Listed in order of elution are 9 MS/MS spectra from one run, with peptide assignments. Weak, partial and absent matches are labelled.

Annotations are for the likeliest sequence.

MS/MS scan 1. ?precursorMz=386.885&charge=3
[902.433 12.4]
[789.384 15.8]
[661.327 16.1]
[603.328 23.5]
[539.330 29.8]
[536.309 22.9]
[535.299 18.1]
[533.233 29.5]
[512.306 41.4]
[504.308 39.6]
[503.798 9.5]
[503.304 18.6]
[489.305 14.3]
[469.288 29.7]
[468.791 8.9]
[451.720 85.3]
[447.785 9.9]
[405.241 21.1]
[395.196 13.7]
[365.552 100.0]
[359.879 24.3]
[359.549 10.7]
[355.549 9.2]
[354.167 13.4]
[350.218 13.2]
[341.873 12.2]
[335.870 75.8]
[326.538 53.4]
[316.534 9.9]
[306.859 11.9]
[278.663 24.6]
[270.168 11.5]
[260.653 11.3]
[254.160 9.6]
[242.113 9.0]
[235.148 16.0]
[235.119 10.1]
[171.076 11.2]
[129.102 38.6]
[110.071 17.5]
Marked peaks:
- 235.148: b4++
- 278.663: b5++
- 365.552: prec-CH4SO+++
- 405.241: b7++
- 469.288: b4
- 504.308: y9-CH4SO++
- 535.299: b9++
- 536.309: y9++
- 539.330: y5-CH4SO
- 603.328: y5
Best match: SPRKSPRLM[Oxidation]A, probability 0.99
Calculated mass: 1157.6339 Da | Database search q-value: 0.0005 | Protein match: PHD finger protein 3 (PHF3, Q92576) | Position in protein: 125-134

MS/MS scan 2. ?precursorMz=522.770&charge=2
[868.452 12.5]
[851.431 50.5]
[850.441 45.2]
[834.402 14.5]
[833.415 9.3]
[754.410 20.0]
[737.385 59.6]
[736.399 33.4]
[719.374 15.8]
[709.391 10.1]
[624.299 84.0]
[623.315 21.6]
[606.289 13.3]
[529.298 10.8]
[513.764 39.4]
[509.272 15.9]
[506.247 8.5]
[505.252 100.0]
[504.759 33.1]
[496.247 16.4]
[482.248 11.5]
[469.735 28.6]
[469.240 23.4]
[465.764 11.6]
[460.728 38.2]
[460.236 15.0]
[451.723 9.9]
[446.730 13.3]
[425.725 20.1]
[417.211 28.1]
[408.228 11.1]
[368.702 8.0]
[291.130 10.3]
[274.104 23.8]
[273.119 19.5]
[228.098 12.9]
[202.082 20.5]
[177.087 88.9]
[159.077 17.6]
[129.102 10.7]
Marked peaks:
- 159.077: y2-H2O
- 177.087: y2
- 202.082: int(NS)
- 273.119: y3-H2O
- 274.104: y3-NH3
- 291.130: y3
- 368.702: b7-H2O++
- 408.228: b4-NH3
- 425.725: b8-H2O++
- 469.240: b9-H2O++
- 469.735: b9-NH3++
- 509.272: b5-NH3
- 513.764: prec-H2O++
- 623.315: b6-H2O
- 624.299: b6-NH3
- 736.399: b7-H2O
- 737.385: b7-NH3
- 754.410: b7
- 850.441: b8-H2O
- 851.431: b8-NH3
- 868.452: b8
Best match: QPKATDLNSA, probability 0.60

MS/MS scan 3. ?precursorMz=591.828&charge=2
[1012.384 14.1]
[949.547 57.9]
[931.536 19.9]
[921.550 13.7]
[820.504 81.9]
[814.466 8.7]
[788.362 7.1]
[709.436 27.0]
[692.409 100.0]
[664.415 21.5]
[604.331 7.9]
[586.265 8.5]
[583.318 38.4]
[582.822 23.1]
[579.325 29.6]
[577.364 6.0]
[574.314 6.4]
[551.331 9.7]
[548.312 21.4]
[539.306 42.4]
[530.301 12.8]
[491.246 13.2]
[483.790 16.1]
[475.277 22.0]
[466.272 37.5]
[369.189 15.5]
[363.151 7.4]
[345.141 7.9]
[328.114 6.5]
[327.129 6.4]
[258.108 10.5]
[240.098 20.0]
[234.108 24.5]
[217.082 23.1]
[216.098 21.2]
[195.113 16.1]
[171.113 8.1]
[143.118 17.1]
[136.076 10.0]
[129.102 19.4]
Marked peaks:
- 216.098: y2-H2O
- 217.082: y2-NH3
- 234.108: y2
- 240.098: int(EQ-H2O)
- 258.108: int(EQ)
- 345.141: y3-H2O
- 363.151: y3
- 369.189: b3
- 466.272: b8-H2O++
- 475.277: b8++
- 491.246: y4
- 530.301: b9-H2O++
- 539.306: b9++
- 551.331: a5
- 579.325: b5
- 582.822: prec-H2O++
- 583.318: prec-NH3++
- 604.331: y5
- 664.415: a6
- 692.409: b6
- 814.466: y7
- 820.504: b7
- 921.550: a8
- 931.536: b8-H2O
- 949.547: b8
Best match: [Gln->pyro-Glu]-QTRPILKEQS, probability 0.99
Calculated mass: 1181.6404 Da | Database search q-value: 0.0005 | Protein match: Keratin, type I cytoskeletal 16 (KRT16, P08779) | Position in protein: 454-463

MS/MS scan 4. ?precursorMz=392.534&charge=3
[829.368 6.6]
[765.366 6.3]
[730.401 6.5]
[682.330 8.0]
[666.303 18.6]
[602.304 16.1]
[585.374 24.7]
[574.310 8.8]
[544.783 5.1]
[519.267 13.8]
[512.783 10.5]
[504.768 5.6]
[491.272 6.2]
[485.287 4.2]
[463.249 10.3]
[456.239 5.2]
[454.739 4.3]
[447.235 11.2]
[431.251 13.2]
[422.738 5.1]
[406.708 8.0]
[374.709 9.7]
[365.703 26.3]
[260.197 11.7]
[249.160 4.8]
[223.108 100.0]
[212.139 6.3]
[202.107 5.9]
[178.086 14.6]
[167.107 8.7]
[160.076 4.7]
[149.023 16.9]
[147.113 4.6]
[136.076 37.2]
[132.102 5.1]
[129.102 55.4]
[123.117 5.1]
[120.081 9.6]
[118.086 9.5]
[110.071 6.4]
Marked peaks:
- 120.081: immonium F
- 132.102: y1
- 136.076: immonium Y
- 223.108: a2
- 260.197: y2
- 431.251: y7-CH4SO++
- 454.739: y7-NH3++
- 463.249: y7++
- 512.783: y8-CH4SO++
- 519.267: int(NRTF)
- 544.783: y8++
Best match: SYNRTFM[Oxidation]KL, probability 0.99
Calculated mass: 1174.5805 Da | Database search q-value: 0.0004 | Protein match: Mannosyl-oligosaccharide 1,2-alpha-mannosidase IA (MAN1A1, P33908) | Position in protein: 511-519

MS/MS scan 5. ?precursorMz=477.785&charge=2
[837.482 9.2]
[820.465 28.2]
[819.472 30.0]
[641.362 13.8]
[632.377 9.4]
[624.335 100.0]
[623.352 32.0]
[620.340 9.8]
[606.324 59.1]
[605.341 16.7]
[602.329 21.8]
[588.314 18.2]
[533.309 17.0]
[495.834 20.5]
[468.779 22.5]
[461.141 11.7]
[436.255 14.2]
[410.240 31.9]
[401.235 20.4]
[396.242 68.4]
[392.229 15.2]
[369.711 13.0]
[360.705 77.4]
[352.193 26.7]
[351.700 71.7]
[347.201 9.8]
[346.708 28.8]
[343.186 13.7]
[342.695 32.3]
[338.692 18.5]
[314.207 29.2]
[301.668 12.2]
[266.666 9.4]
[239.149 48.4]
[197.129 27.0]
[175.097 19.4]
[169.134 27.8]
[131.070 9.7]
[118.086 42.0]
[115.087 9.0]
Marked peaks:
- 118.086: y1
- 169.134: int(PV-CO)
- 197.129: int(PV)
- 314.207: y3
- 360.705: b7-H2O++
- 369.711: b7++
- 410.240: b8-H2O++
- 436.255: b4-NH3
- 468.779: prec-H2O++
- 623.352: b6-H2O
- 624.335: b6-NH3
- 641.362: b6
- 819.472: b8-H2O
- 837.482: b8
Best match: QPKVSTPVV, probability 0.85
Calculated mass: 953.5546 Da | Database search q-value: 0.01 | Protein match: WW domain-containing adapter protein with coiled-coil (WAC, Q9BTA9) | Position in protein: 477-485

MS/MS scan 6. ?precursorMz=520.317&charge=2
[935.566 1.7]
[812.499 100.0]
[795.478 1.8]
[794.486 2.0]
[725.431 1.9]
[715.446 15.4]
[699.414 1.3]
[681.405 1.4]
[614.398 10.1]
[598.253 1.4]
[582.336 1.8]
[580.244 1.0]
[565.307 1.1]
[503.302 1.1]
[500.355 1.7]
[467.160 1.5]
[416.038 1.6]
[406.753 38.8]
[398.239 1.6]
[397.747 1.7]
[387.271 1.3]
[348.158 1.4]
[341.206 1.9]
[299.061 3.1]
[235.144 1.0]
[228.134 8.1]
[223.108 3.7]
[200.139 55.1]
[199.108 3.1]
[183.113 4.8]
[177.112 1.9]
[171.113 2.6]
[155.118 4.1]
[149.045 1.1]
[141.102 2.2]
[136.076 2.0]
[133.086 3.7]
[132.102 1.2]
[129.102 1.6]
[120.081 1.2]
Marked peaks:
- 132.102: y1
- 171.113: int(PT-CO)
- 199.108: int(PT)
- 200.139: a2
- 228.134: b2
- 387.271: y3
- 397.747: y7-H2O++
- 398.239: y7-NH3++
- 406.753: y7++
- 500.355: y4
- 582.336: int(PTNLR)
- 614.398: y5
- 681.405: int(PTNLRV)
- 715.446: y6
- 794.486: y7-H2O
- 795.478: y7-NH3
- 812.499: y7
Best match: NIPTNLRVL, probability 0.99
Calculated mass: 1038.6186 Da | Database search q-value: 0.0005 | Protein match: Fibrinogen beta chain (FGB, P02675) | Position in protein: 190-198

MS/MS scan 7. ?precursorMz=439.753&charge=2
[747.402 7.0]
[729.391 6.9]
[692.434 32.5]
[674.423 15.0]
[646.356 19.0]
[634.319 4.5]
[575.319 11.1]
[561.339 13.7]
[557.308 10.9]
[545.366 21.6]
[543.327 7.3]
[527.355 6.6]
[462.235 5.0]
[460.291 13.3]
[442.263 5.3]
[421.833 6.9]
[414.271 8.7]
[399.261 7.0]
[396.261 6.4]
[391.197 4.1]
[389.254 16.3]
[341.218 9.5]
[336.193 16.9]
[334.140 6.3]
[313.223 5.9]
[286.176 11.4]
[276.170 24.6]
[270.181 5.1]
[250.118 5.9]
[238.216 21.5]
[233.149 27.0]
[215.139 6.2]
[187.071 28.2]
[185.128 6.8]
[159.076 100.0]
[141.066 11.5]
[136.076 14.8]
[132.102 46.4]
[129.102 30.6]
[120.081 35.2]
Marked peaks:
- 120.081: immonium F
- 132.102: y1
- 159.076: a2
- 185.128: int(IA)
- 187.071: b2
- 215.139: y2-H2O
- 233.149: y2
- 276.170: int(FK)
- 286.176: y3-H2O
- 313.223: int(KIA)
- 334.140: b3
- 389.254: int(FKI)
- 399.261: y4-H2O
- 414.271: int(KIAT)
- 460.291: int(AFKI)
- 462.235: b4
- 527.355: y5-H2O
- 545.366: y5
- 557.308: b5-H2O
- 575.319: b5
- 646.356: b6
- 674.423: y6-H2O
- 692.434: y6
- 729.391: b7-H2O
- 747.402: b7
Best match: DAFKIATL, probability 0.99
Calculated mass: 877.4909 Da | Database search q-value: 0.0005 | Protein match: Zinc finger SWIM domain-containing protein 6 (ZSWIM6, Q9HCJ5) | Position in protein: 875-882

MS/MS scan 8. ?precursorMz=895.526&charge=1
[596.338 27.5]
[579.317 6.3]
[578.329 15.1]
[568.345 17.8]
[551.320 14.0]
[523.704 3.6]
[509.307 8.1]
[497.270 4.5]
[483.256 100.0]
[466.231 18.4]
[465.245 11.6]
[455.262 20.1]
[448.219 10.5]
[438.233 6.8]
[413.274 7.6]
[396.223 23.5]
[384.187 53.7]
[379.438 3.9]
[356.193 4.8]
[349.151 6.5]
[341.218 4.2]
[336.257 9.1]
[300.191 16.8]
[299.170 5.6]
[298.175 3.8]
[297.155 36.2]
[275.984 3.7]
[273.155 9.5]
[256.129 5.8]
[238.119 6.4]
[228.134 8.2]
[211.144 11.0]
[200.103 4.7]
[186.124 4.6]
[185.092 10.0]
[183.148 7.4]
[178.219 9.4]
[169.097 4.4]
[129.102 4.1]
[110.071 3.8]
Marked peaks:
- 169.097: int(PA)
- 183.148: int(IP-CO)
- 185.092: b2
- 200.103: int(AQ)
- 211.144: int(IP)
- 228.134: a3
- 256.129: b3
- 297.155: int(PAQ)
- 299.170: int(AQV)
- 300.191: y3
- 341.218: int(QVI)
- 356.193: a4
- 384.187: b4
- 396.223: int(PAQV)
- 413.274: y4
- 455.262: a5
- 465.245: b5-H2O
- 466.231: b5-NH3
- 483.256: b5
- 509.307: int(PAQVI)
- 568.345: a6
- 578.329: b6-H2O
- 579.317: b6-NH3
- 596.338: b6
Best match: SPAQVIPLA, probability 0.99
Calculated mass: 894.5175 Da | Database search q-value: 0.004 | Protein match: Mediator of RNA polymerase II transcription subunit 6 (MED6, O75586) | Position in protein: 88-96

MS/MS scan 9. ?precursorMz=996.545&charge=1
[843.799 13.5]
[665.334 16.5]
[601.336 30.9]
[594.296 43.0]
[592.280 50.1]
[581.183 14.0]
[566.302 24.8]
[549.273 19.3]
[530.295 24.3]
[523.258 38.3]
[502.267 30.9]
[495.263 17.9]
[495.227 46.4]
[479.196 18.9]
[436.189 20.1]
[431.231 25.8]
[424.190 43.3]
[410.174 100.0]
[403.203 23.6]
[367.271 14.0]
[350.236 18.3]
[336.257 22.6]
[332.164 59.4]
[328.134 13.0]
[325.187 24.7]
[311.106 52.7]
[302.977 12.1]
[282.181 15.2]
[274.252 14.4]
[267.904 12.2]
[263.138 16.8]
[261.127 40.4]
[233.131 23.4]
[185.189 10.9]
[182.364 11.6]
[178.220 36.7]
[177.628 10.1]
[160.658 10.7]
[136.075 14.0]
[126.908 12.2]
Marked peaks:
- 136.075: immonium Y
- 263.138: b2
- 332.164: int(M[Oxidation]LA)
- 403.203: int(M[Oxidation]LAA)
- 410.174: b3
- 424.190: int(YM[Oxidation]L)
- 495.227: int(YM[Oxidation]LA)
- 495.263: a4
- 523.258: b4
- 530.295: b5-CH4SO
- 566.302: a5
- 594.296: b5
- 601.336: b6-CH4SO
- 665.334: b6
Best match: VYM[Oxidation]LAASLL, probability 0.99
Calculated mass: 995.5362 Da | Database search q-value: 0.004 | Protein match: Sphingolipid delta(4)-desaturase DES1 (DEGS1, O15121) | Position in protein: 210-218

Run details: Organism of origin: Homo sapiens. Recorded for this sample: extract: HLA-I bound peptides (immunoprecipitation). Keep in mind that nobody digested this sample with a protease before measuring it. Instrument: Orbitrap Fusion Lumos (fragmentation by HCD).